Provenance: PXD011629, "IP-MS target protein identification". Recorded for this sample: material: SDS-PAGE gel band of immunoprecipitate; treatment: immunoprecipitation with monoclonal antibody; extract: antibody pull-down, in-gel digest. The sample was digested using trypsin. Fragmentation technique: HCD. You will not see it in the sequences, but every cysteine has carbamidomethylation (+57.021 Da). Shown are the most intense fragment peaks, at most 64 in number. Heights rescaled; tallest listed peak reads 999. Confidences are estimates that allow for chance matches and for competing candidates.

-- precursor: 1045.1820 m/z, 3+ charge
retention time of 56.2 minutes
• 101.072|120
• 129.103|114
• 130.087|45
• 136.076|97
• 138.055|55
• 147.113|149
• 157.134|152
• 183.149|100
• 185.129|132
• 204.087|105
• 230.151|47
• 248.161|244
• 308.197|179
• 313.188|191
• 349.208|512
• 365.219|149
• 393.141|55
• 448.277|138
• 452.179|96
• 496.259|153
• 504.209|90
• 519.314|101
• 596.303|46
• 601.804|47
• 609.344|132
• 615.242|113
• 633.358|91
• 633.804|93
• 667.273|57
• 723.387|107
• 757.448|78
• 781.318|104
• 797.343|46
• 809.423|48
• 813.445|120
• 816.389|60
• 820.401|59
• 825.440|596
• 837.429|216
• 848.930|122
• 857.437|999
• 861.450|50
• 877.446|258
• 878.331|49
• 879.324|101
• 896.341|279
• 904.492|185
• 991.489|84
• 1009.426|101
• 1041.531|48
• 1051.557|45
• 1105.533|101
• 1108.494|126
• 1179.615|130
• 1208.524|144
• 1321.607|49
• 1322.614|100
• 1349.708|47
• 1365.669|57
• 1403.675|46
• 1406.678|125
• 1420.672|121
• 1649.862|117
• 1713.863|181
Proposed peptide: AIQPDAGYYNDLVPPIGMLNNPM[Oxidation]NAVTTK
Posterior probability: 99%
Precursor error: -0.6 ppm
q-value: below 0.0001
Protein match: pre-mRNA 3' end processing protein WDR33 (WDR33, Q9C0J8)
Taxon: Homo sapiens
Neutral mass: 3132.524 Da
Order not fixed by the main ion series: A1-I2, P4-A6, G7-Y8, Y9-D11, P14-I16, G17-L19, P22-M23
Matched peaks: 857.44 y16^2, 825.44 y16-64^2, 349.21 y3, 877.45 y8, 248.16 y2, 313.19 b3, 1713.86 y16, 308.20 int. PPI, 496.26 int. PPIGM, 157.13 a2, 365.22 int. PPIG, 147.11 y1, 1208.52 b11, 448.28 y4, 609.34 int. PPIGML, 185.13 b2, 1406.68 y13, 848.93 y16-17^2, 1420.67 b13, 101.07 imm Q, 813.45 y8-64, 1649.86 y16-64, 129.10 y1-18, 519.31 y5, 1105.53 y10, 136.08 imm Y, 633.36 y6, 504.21 int. PDAGY, 991.49 y9, 816.39 b8, 667.27 int. PDAGYY, 393.14 int. YND, 1321.61 b12, 1041.53 y10-64, 230.15 y2-18, 596.30 b6, 130.09 y1-17